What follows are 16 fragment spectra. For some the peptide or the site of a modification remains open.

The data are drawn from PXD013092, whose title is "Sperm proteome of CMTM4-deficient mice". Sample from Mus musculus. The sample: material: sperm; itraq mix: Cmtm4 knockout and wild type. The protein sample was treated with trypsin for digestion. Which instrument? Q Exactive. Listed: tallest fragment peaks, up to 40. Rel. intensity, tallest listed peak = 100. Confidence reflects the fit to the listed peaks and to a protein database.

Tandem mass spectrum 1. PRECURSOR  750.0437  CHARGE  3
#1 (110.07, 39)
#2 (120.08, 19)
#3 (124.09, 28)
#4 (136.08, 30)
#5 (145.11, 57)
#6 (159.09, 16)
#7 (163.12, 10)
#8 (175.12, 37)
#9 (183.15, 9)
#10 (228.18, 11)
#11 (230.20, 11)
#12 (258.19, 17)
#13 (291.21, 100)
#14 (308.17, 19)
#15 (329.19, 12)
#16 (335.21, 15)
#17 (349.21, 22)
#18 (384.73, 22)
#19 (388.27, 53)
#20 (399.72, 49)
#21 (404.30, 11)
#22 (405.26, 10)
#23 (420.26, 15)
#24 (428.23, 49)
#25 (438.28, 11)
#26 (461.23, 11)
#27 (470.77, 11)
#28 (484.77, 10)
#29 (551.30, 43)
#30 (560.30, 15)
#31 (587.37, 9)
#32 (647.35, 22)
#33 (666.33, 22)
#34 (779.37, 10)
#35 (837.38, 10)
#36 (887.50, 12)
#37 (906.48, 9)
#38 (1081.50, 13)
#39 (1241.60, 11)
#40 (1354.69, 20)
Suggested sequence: [iTRAQ4plex]-QAYESNLIC[Carbamidomethyl]HGLQLEATR selected as M+1 - doubtful; [iTRAQ4plex]-LDGC[Carbamidomethyl]FSSSRERAEGYPK[iTRAQ4plex] selected as M+1 - doubtful; [iTRAQ4plex]-QAYESN[Deamidated]LIC[Carbamidomethyl]HGLQLEATR - doubtful
What each peak is (top candidate): 175.12 y1, 887.50 y8, 837.38 b6, 329.19 y3-H2O, 110.07 immonium H, 136.08 immonium Y, 145.11 cleaved tag

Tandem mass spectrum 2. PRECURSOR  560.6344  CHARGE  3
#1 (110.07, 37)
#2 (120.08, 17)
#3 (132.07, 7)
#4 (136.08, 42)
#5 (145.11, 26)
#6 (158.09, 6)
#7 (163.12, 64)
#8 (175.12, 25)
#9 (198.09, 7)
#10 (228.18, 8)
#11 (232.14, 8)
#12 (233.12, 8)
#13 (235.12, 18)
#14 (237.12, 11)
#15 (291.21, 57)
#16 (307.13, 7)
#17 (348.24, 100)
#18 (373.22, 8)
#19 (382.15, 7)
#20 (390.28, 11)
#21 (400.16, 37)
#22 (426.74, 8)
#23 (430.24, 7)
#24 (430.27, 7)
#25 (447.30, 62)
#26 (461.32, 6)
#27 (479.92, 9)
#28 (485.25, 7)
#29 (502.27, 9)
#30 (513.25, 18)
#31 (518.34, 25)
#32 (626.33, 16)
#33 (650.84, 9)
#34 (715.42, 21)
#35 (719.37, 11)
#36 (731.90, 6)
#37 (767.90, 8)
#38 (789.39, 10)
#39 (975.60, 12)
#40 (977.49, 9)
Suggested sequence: FDHILYTGNTAVGK[iTRAQ4plex] - confident
Calculated monoisotopic mass: 1678.8801 Da | Residues whose order the peaks leave open: F1-H3, T7-T10
What each peak is: 291.21 y1, 348.24 y2, 447.30 y3, 518.34 y4, 400.16 b3, 513.25 b4, 626.33 b5, 789.39 b6, 430.27 y3-NH3, 715.42 y6-H2O, 382.15 b3-H2O, 485.25 a4, 110.07 immonium H, 120.08 immonium F, 136.08 immonium Y, 145.11 cleaved tag

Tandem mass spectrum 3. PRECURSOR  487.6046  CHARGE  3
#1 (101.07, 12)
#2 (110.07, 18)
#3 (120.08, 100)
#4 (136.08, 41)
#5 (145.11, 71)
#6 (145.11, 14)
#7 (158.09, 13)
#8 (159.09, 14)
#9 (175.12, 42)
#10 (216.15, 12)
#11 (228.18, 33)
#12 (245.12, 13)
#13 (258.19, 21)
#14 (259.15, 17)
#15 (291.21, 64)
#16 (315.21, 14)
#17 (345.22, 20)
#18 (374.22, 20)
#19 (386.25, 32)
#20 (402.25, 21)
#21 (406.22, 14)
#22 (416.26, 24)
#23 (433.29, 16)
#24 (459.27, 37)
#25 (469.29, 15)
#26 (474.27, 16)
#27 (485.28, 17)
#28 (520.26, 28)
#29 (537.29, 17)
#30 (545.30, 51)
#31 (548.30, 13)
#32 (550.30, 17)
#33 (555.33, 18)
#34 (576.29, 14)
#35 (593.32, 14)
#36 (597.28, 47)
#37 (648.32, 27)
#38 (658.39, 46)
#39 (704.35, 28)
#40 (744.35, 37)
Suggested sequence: [iTRAQ4plex]-ISAC[Carbamidomethyl]QVIAEAVR - confident
Calculated monoisotopic mass: 1459.7939 Da | Protein: T-complex protein 1 subunit eta (Cct7, P80313) | Taxon: Mus musculus | Residues whose order the peaks leave open: E9-V11
What each peak is: 175.12 y1, 474.27 y4, 545.30 y5, 658.39 y6, 258.19 b1, 345.22 b2, 416.26 b3, 576.29 b4, 704.35 b5, 158.09 y1-NH3, 548.30 a4, 101.07 immonium Q, 145.11 cleaved tag

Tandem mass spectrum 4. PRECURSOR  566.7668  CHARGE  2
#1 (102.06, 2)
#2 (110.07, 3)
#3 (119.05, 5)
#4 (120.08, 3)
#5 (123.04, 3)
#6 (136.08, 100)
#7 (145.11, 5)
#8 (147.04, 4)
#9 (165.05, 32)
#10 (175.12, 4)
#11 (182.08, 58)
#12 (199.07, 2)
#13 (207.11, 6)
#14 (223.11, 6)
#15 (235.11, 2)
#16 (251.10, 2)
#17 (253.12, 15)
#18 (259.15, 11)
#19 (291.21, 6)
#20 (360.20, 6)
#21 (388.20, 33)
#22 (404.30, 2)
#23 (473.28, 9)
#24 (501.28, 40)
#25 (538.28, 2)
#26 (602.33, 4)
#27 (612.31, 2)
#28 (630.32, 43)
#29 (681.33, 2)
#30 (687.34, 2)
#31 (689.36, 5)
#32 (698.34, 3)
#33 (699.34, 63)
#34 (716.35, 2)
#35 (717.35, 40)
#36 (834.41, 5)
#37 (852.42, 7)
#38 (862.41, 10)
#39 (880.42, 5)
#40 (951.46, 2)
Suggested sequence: [iTRAQ4plex]-NELESYAY - confident
Calculated monoisotopic mass: 1131.5206 Da | Protein: Endoplasmic reticulum chaperone BiP (Hspa5, P20029) | Taxon: Mus musculus | Residues whose order the peaks leave open: none
What each peak is: 182.08 y1, 253.12 y2, 259.15 b1, 388.20 b2, 501.28 b3, 630.32 b4, 717.35 b5, 880.42 b6, 951.46 b7, 235.11 y2-H2O, 612.31 b4-H2O, 699.34 b5-H2O, 862.41 b6-H2O, 360.20 a2, 473.28 a3, 602.33 a4, 689.36 a5, 852.42 a6, 223.11 SY-CO internal, 251.10 SY internal, 102.06 immonium E, 136.08 immonium Y, 145.11 cleaved tag

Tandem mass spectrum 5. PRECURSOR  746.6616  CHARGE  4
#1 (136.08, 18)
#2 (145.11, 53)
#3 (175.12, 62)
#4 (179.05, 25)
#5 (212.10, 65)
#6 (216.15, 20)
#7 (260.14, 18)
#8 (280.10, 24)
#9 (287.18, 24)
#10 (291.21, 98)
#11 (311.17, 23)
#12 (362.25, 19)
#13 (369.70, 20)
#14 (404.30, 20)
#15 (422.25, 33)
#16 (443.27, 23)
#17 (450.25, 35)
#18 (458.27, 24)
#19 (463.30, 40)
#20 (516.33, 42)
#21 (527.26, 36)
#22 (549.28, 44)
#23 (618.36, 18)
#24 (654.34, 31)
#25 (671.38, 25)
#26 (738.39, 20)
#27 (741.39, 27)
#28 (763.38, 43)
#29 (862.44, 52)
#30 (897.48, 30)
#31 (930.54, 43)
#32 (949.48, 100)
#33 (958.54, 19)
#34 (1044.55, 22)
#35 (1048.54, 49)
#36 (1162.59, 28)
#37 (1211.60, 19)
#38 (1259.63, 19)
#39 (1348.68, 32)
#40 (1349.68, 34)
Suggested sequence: [iTRAQ4plex]-K[iTRAQ4plex]MNLGVGAYRDDN[Deamidated]GK[iTRAQ4plex]PYVLPSVR selected as M+1 - tentative
What each peak is: 175.12 y1, 458.27 y4, 930.54 y8, 862.44 b13^2, 738.39 b11-H2O^2, 136.08 immonium Y, 145.11 cleaved tag

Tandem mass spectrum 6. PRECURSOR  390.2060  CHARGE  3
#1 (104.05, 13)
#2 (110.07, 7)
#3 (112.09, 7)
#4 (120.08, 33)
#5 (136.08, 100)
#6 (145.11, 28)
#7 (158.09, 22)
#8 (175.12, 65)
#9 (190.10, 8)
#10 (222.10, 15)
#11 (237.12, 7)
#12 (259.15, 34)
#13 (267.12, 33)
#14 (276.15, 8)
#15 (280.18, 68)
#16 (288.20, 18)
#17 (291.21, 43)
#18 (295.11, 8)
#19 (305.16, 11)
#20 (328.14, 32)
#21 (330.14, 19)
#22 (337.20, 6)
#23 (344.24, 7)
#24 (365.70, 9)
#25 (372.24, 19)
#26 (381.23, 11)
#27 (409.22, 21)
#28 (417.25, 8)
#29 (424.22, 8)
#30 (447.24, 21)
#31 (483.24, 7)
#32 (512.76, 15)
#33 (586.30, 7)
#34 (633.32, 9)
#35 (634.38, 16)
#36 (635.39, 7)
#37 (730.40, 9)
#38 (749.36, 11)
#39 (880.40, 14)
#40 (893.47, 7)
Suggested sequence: [iTRAQ4plex]-NIYSEELR selected as M+1 - fairly confident
Calculated monoisotopic mass: 1166.6053 Da | Protein: Prelamin-A/C (Lmna, P48678) | Taxon: Mus musculus | Residues whose order the peaks leave open: S4-E5
What each peak is: 175.12 y1, 288.20 y2, 417.25 y3, 633.32 y5, 259.15 b1, 372.24 b2, 158.09 y1-NH3, 344.24 a2, 112.09 immonium R-NH3, 136.08 immonium Y, 145.11 cleaved tag

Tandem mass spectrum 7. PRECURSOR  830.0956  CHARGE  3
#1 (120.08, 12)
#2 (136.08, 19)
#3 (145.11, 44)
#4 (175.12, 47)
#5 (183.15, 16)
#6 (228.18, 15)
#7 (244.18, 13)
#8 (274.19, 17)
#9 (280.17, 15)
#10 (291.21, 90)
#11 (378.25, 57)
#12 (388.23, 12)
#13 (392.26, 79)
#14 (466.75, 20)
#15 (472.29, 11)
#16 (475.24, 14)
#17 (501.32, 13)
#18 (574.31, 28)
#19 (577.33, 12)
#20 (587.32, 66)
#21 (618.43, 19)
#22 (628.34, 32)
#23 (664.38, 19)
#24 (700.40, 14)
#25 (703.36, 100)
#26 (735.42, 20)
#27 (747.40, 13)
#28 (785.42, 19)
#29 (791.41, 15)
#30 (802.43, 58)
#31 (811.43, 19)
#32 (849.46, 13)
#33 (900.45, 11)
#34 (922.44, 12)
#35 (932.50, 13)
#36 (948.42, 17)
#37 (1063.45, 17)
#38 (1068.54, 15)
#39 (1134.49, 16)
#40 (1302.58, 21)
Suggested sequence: [iTRAQ4plex]-TETITGFQVDAIPAN[Deamidated]GQTPVQR - tentative; [iTRAQ4plex]-M[Oxidation]ASTGASRSLAASPRPPQGRSSR - doubtful
What each peak is (top candidate): 175.12 y1, 785.42 y7, 900.45 y8, 1068.54 y10, 747.40 b6, 120.08 immonium F, 145.11 cleaved tag

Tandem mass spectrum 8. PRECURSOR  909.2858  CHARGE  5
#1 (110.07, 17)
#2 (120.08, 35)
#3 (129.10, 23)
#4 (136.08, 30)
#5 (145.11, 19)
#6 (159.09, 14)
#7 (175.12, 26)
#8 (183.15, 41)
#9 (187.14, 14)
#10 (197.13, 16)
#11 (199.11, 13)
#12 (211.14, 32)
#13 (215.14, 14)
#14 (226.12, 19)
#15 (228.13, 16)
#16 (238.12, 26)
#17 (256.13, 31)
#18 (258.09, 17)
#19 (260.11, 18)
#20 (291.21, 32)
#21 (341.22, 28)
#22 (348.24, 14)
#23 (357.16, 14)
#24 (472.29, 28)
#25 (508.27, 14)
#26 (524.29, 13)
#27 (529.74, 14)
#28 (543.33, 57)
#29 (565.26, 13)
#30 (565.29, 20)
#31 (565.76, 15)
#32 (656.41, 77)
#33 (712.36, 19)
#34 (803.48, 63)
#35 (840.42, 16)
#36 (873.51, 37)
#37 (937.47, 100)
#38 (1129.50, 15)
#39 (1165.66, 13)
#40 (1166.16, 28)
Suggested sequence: [iTRAQ4plex]-HLEGM[Oxidation]SDQAIMELNLPTGIPIVYELDQNLK[iTRAQ4plex]PTK[iTRAQ4plex]PMR selected as M+2 - tentative
What each peak is: 175.12 y1, 873.51 y6, 1165.66 y17^2, 524.29 b3, 529.74 b8^2, 1129.50 b9, 565.26 b9^2, 110.07 immonium H, 136.08 immonium Y, 145.11 cleaved tag, 565.76 b9^2 iso1, 1166.16 y17^2 iso1

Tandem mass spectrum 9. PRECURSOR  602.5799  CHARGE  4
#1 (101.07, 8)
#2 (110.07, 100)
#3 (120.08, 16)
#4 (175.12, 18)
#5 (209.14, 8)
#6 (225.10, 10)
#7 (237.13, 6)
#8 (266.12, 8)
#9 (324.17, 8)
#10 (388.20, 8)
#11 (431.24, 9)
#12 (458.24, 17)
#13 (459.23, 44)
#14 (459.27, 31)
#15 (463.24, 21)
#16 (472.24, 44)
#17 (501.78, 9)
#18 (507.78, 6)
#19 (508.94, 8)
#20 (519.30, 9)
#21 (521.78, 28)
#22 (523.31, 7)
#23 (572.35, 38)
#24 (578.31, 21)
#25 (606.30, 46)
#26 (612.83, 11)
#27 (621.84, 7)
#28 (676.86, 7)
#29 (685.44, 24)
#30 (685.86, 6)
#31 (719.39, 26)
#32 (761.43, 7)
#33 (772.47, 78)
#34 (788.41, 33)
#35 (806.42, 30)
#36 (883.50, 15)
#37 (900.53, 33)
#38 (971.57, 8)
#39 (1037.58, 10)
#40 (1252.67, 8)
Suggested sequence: [iTRAQ4plex]-ENAFLSHVISQHQSLLGNIR - confident
Calculated monoisotopic mass: 2406.2890 Da | Protein: ATP synthase F(1) complex subunit alpha, mitochondrial (Atp5f1a, Q03265) | Taxon: Mus musculus | Residues whose order the peaks leave open: E1-N2, G17-I19
What each peak is: 175.12 y1, 459.27 y4, 572.35 y5, 685.44 y6, 772.47 y7, 900.53 y8, 1037.58 y9, 519.30 y9^2, 1252.67 y11, 388.20 b2, 459.23 b3, 606.30 b4, 719.39 b5, 806.42 b6, 472.24 b7^2, 521.78 b8^2, 621.84 b10^2, 685.86 b11^2, 883.50 y8-NH3, 788.41 b6-H2O, 463.24 b7-H2O^2, 612.83 b10-H2O^2, 676.86 b11-H2O^2, 431.24 a3, 209.14 HV-CO internal, 225.10 SH internal, 237.13 HV internal, 266.12 QH internal, 324.17 SHV internal, 101.07 immonium Q, 110.07 immonium H, 120.08 immonium F

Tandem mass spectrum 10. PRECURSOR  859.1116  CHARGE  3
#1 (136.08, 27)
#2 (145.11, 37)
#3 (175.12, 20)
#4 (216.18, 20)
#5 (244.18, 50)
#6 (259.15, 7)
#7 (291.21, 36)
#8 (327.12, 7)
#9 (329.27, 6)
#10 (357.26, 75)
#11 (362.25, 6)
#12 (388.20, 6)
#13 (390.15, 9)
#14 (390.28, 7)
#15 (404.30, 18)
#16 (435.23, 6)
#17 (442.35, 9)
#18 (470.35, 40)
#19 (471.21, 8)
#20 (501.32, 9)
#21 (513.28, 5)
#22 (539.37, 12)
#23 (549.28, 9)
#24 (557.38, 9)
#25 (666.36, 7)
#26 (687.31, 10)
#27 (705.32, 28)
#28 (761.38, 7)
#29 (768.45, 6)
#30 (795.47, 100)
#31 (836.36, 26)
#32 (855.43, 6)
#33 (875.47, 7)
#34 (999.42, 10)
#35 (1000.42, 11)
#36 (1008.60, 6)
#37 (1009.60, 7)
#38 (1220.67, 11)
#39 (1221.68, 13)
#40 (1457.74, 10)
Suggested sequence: [iTRAQ4plex]-GGETSEMYLIQPDTSIK[iTRAQ4plex]PYR selected as M+2 - fairly confident
Calculated monoisotopic mass: 2572.3087 Da | Protein: Fibrinogen beta chain (Fgb, Q8K0E8) | Taxon: Mus musculus | Residues whose order the peaks leave open: G1-G2, T4-E6, L9-Q11, P12-D13, T14-K17, P18-Y19
What each peak is: 175.12 y1, 435.23 y3, 1008.60 y7, 1220.67 y9, 259.15 b2, 388.20 b3, 705.32 b6, 836.36 b7, 999.42 b8, 687.31 b6-H2O, 136.08 immonium Y, 145.11 cleaved tag, 1000.42 b8 iso1, 1009.60 y7 iso1, 1221.68 y9 iso1

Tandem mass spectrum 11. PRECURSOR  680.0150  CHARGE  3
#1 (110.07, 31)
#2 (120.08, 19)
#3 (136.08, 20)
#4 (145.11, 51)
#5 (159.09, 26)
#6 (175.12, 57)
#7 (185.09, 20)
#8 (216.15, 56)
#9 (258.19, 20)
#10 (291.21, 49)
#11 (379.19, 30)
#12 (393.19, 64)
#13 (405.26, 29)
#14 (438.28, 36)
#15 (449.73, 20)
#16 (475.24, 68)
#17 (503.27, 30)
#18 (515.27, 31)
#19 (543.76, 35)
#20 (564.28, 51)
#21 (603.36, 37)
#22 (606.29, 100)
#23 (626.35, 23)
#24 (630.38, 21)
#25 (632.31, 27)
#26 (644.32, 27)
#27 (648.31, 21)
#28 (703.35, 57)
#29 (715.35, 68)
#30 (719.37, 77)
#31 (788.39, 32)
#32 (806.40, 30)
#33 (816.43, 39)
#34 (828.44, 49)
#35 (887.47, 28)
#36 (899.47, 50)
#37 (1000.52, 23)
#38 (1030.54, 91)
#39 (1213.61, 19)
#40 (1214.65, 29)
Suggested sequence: [iTRAQ4plex]-AVC[Carbamidomethyl]MLSNTTAIVEAWAR selected as M+1 - leaning; [iTRAQ4plex]-AVC[Carbamidomethyl]MLSN[Deamidated]TTAIVEAWAR - doubtful
Protein: Tubulin alpha chain-like 3 (Tubal3, Q3UX10) | Taxon: Mus musculus
What each peak is (top candidate): 175.12 y1, 503.27 y4, 632.31 y5, 216.15 b1, 475.24 b3, 606.29 b4, 719.37 b5, 806.40 b6, 788.39 b6-H2O, 159.09 immonium W, 145.11 cleaved tag

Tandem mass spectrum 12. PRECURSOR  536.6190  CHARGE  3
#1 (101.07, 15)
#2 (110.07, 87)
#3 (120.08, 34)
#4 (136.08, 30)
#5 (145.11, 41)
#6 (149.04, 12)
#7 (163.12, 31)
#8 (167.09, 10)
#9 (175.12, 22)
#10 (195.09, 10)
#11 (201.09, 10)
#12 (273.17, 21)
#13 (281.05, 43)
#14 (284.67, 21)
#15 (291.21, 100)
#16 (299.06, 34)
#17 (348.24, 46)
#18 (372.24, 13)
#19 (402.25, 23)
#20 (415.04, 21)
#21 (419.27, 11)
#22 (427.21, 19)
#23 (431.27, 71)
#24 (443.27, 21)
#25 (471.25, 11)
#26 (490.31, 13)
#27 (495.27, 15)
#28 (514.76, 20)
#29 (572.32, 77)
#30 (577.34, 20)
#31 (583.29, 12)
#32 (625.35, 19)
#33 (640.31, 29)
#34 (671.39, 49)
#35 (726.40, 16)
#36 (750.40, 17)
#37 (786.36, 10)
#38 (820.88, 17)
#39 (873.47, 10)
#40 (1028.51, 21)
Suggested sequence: [iTRAQ4plex]-QVAEVFTGHM[Oxidation]GK[iTRAQ4plex] - confident
Calculated monoisotopic mass: 1606.8381 Da | Protein: ATP synthase F(1) complex catalytic subunit beta, mitochondrial (Atp5f1b, P56480) | Taxon: Mus musculus | Residues whose order the peaks leave open: F6-H9
What each peak is: 291.21 y1, 348.24 y2, 495.27 y3, 583.29 y9^2, 273.17 b1, 372.24 b2, 443.27 b3, 572.32 b4, 671.39 b5, 431.27 y3-CH4SO, 625.35 y5-CH4SO, 726.40 y6-CH4SO, 873.47 y7-CH4SO, 167.09 GH-CO internal, 195.09 GH internal, 201.09 AE internal, 101.07 immonium Q, 110.07 immonium H, 120.08 immonium F, 145.11 cleaved tag

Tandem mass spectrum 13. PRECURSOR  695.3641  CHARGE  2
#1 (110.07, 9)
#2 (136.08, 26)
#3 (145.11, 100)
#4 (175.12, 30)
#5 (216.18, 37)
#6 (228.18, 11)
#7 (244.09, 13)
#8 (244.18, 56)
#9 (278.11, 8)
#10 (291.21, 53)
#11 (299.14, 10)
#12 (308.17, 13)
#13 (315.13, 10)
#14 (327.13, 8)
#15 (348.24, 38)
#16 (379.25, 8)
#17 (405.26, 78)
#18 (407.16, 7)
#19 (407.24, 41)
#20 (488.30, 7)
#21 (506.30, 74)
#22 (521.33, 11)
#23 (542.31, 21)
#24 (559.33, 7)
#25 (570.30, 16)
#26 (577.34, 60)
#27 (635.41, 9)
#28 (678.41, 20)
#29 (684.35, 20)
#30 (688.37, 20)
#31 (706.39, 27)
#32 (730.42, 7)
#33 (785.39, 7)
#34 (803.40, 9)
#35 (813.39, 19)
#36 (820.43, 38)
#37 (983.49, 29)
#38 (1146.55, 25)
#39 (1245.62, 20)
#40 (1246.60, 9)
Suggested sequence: [iTRAQ4plex]-VYYNEATGGK[iTRAQ4plex] - confident
Calculated monoisotopic mass: 1388.7180 Da | Residues whose order the peaks leave open: none
What each peak is: 291.21 y1, 348.24 y2, 405.26 y3, 506.30 y4, 577.34 y5, 706.39 y6, 820.43 y7, 983.49 y8, 1146.55 y9, 244.18 b1, 407.24 b2, 570.30 b3, 684.35 b4, 813.39 b5, 488.30 y4-H2O, 559.33 y5-H2O, 688.37 y6-H2O, 803.40 y7-NH3, 216.18 a1, 379.25 a2, 542.31 a3, 244.09 NE internal, 278.11 YN internal, 299.14 YY-CO internal, 315.13 NEA internal, 327.13 YY internal, 407.16 YNE internal, 136.08 immonium Y, 145.11 cleaved tag

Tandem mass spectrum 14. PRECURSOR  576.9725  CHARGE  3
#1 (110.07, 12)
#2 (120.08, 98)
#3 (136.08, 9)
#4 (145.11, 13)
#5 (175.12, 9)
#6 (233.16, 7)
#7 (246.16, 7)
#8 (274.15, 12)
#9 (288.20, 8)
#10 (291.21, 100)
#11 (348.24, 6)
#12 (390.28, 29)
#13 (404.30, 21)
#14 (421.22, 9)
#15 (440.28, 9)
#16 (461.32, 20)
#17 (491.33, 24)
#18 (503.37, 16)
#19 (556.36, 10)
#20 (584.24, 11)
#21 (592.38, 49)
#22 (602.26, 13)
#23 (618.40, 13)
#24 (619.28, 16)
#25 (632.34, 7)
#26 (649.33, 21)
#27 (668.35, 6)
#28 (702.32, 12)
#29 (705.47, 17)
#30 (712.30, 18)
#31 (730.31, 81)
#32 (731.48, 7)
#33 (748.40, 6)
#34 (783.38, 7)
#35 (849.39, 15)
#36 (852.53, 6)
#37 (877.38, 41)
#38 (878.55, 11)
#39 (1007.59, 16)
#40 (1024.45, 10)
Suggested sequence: [iTRAQ4plex]-DTN[Ammonia-loss]GSQFFITTVK[iTRAQ4plex] - leaning
What each peak is: 291.21 y1, 390.28 y2, 491.33 y3, 592.38 y4, 705.47 y5, 852.53 y6, 602.26 b5, 730.31 b6, 877.38 b7, 1024.45 b8, 584.24 b5-H2O, 712.30 b6-H2O, 702.32 a6, 849.39 a7, 120.08 immonium F, 145.11 cleaved tag

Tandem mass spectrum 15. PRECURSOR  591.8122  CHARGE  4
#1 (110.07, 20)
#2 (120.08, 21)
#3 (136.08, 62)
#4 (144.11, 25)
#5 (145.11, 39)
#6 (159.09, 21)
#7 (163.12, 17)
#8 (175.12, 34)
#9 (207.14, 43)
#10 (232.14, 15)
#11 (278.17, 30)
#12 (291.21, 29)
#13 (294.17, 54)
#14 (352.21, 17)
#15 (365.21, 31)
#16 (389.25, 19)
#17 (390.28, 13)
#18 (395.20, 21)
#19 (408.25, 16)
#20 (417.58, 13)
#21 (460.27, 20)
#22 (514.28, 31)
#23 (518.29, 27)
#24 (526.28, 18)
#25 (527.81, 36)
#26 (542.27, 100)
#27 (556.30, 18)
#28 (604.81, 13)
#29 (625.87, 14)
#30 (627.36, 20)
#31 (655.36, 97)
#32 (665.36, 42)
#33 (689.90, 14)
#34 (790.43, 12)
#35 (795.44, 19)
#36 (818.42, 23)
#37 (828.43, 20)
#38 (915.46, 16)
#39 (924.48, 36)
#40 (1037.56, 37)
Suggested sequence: [iTRAQ4plex]-LLEAHEEQNVDSYTEAVK[iTRAQ4plex] selected as M+1 - doubtful; [iTRAQ4plex]-APSPTSPC[Carbamidomethyl]QPAPNPPYAPVK[iTRAQ4plex] - doubtful
What each peak is (top candidate): 291.21 y1, 390.28 y2, 604.81 b9^2, 924.48 y7-NH3, 110.07 immonium H, 136.08 immonium Y, 145.11 cleaved tag

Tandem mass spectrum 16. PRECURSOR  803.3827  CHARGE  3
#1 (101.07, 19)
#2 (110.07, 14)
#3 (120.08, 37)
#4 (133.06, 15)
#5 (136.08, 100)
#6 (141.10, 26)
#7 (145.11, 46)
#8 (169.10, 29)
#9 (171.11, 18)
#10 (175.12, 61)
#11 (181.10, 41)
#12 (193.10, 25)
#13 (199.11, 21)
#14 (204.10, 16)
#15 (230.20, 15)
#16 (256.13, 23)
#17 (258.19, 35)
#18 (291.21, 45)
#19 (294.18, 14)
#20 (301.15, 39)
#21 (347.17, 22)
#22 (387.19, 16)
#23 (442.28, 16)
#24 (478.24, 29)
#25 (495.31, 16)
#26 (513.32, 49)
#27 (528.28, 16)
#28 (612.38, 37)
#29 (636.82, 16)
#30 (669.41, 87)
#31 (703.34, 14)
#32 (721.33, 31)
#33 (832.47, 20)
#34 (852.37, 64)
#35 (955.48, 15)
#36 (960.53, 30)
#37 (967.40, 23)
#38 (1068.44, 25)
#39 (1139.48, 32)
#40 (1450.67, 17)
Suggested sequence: [iTRAQ4plex]-AYHEQLSVAEITNAC[Carbamidomethyl]FEPAN - leaning
What each peak is: 133.06 y1, 204.10 y2, 301.15 y3, 387.19 b5^2, 636.82 b10^2, 955.48 b7-H2O, 478.24 b7-H2O^2, 528.28 b8-NH3^2, 101.07 immonium Q, 110.07 immonium H, 120.08 immonium F, 136.08 immonium Y, 145.11 cleaved tag